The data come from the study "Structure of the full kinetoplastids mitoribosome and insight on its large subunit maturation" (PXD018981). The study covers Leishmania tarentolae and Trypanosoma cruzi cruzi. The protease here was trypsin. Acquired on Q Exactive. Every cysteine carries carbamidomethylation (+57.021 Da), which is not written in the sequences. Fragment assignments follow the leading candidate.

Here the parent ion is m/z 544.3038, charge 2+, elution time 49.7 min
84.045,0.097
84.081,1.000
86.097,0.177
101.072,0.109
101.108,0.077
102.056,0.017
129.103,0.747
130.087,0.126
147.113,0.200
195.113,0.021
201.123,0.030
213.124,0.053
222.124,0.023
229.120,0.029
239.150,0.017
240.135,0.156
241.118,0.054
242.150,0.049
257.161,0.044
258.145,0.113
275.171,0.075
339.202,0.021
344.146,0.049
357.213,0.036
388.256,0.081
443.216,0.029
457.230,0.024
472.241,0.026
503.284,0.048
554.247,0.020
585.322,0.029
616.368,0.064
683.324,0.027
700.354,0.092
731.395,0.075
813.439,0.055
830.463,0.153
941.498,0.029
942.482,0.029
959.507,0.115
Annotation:
- 147.113: y1+ +K
- 275.171: y2+ +Q
- 388.256: y3+ +L
- 503.284: y4+ +D
- 616.368: y5+ +L
- 731.395: y6+ +D
- 830.463: y7+ +V
- 959.507: y8+ +E
- 258.145: b2+ +KE
- 357.213: b3+ +V
- 472.241: b4+ +D
- 585.322: b5+ +L
- 700.354: b6+ +D
- 813.439: b7+ +L
- 941.498: b8+ +Q
- 129.103: y1-H2O+
- 130.087: y1-NH3+
- 257.161: y2-H2O+
- 942.482: y8-NH3+
- 240.135: b2-H2O+
- 241.118: b2-NH3+
- 339.202: b3-H2O+
- 683.324: b6-NH3+
- 101.108: a1+
- 201.123: int. EV-CO
- 229.120: int. EV
- 242.150: int. LQ
- 344.146: int. EVD
- 443.216: int. VDLD
- 457.230: int. EVDL
- 84.045: Imm-E-H2O
- 84.081: Imm-K-NH3
- 86.097: Imm-L/I
- 101.072: Imm-Q
- 102.056: Imm-E
Matches: {"KEVDLDLQK": "almost certain, 99%"}
Mods: none
Formula: C47H82N12O17
Calculated mass: 1086.5921 Da
Share of listed intensity explained: 97%
Cleavages seen: 8 of 8
Source protein: pyruvate dehydrogenase (acetyl-transferring) (LtaPh_1813400, A0A640KF87)
Location: 335-343
Species: Leishmania tarentolae